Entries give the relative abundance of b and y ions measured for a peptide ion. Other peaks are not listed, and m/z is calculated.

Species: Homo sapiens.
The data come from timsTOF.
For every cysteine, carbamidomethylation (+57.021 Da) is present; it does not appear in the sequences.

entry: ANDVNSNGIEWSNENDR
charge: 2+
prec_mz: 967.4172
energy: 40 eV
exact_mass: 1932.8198
mz: [400.183, 601.258, 647.274, 734.306, 920.386, 1049.428, 1162.512, 1287.560]
ab: [666, 547, 999, 654, 820, 797, 797, 666]
ann: ["b4", "b6", "y5", "y6", "y7", "y8", "y9", "b12"]

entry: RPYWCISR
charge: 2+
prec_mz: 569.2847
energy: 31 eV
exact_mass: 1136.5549
mz: [254.161, 417.224, 535.266, 603.304, 721.345, 763.334, 876.419, 884.408, 963.451, 981.461]
ab: [135, 313, 329, 349, 317, 166, 448, 274, 543, 999]
ann: ["b2", "b3", "y4", "b4", "y5", "b5", "b6", "y6", "b7", "y7"]

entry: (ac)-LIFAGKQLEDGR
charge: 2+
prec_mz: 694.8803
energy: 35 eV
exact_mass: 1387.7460
mz: [347.167, 476.210, 589.294, 672.408, 717.353, 800.466, 845.448, 913.551]
ab: [846, 590, 853, 611, 298, 284, 999, 576]
ann: ["y3", "y4", "y5", "b6", "y6", "b7", "y7", "b8"]

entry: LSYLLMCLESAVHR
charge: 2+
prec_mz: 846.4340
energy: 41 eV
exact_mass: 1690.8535
mz: [312.178, 364.187, 411.246, 477.271, 482.283, 569.315, 590.355, 698.358, 721.395, 811.442, 881.426, 971.473, 994.510, 1102.513, 1123.553, 1210.585, 1215.597, 1328.681, 1491.745]
ab: [157, 999, 198, 437, 103, 424, 295, 254, 237, 187, 140, 416, 84, 650, 142, 75, 207, 131, 71]
ann: ["y2", "b3", "y3", "b4", "y4", "y5", "b5", "y6", "b6", "y7", "b7", "y8", "b8", "y9", "b9", "b10", "y10", "y11", "y12"]

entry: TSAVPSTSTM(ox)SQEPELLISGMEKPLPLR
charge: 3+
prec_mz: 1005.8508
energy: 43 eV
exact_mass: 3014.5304
mz: [260.124, 359.193, 385.256, 456.245, 543.277, 595.393, 644.325, 832.405, 983.571, 1092.574, 1143.098, 1186.614, 1237.137, 1329.180]
ab: [396, 980, 390, 754, 584, 176, 999, 377, 785, 352, 390, 446, 528, 622]
ann: ["b3", "b4", "y3", "b5", "b6", "y5", "b7", "b9", "y8", "y19^2", "y20^2", "y21^2", "y22^2", "y24^2"]

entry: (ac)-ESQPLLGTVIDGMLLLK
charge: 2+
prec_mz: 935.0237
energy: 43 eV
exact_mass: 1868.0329
mz: [259.092, 387.151, 484.204, 486.365, 597.288, 674.427, 710.372, 767.393, 789.454, 902.538, 967.509, 1001.606, 1102.654, 1159.676, 1252.642, 1272.760, 1482.896, 1496.766]
ab: [534, 397, 633, 205, 453, 192, 292, 999, 639, 478, 465, 645, 807, 658, 372, 230, 298, 292]
ann: ["b2", "b3", "b4", "y4", "b5", "y6", "b6", "b7", "y7", "y8", "b9", "y9", "y10", "y11", "b12", "y12", "y14", "b14"]

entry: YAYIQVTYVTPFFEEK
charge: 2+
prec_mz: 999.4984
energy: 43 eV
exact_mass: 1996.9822
mz: [235.108, 398.171, 405.198, 511.255, 552.266, 639.314, 738.382, 796.388, 839.430, 897.435, 996.504, 1002.493, 1101.562, 1159.567, 1202.609, 1260.615, 1299.662, 1359.683, 1487.742]
ab: [355, 999, 456, 259, 113, 322, 606, 355, 681, 719, 556, 255, 238, 226, 196, 201, 326, 96, 201]
ann: ["b2", "b3", "y3", "b4", "y4", "b5", "b6", "y6", "b7", "y7", "y8", "b8", "b9", "y9", "b10", "y10", "b11", "y11", "y12"]

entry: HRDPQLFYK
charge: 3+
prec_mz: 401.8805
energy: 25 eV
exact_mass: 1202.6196
mz: [310.176, 317.656, 374.198, 398.224, 409.194, 447.733, 457.245, 506.247, 529.264, 570.329, 634.306, 747.390, 795.440, 894.458]
ab: [351, 647, 999, 416, 481, 768, 370, 328, 462, 204, 222, 430, 319, 365]
ann: ["y2", "b5^2", "b6^2", "y6^2", "b3", "b7^2", "y3", "b4", "b8^2", "y4", "b5", "b6", "y6", "b7"]

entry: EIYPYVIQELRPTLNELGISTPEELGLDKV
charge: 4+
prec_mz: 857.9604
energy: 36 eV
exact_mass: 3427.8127
mz: [243.134, 246.181, 474.292, 500.271, 531.314, 550.795, 765.382, 858.472, 915.493, 964.515, 980.015, 999.536, 1006.524, 1065.068, 1100.583, 1147.634, 1187.615, 1357.721, 1404.752]
ab: [484, 192, 242, 701, 422, 354, 186, 999, 620, 502, 652, 614, 527, 726, 242, 391, 465, 242, 217]
ann: ["b2", "y2", "y4", "y9^2", "y5", "y10^2", "b6", "b14^2", "b15^2", "y18^2", "b16^2", "y9", "b8", "b18^2", "y10", "y21^2", "y11", "y13", "b11"]

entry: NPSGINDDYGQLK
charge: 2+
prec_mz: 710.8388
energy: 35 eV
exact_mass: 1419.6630
mz: [212.103, 260.197, 299.135, 356.156, 445.277, 469.241, 583.283, 608.340, 698.310, 723.367, 813.337, 838.394, 952.437, 1065.521, 1122.543, 1209.575]
ab: [631, 301, 368, 999, 519, 653, 474, 469, 469, 268, 296, 402, 519, 865, 380, 524]
ann: ["b2", "y2", "b3", "b4", "y4", "b5", "b6", "y5", "b7", "y6", "b8", "y7", "y8", "y9", "y10", "y11"]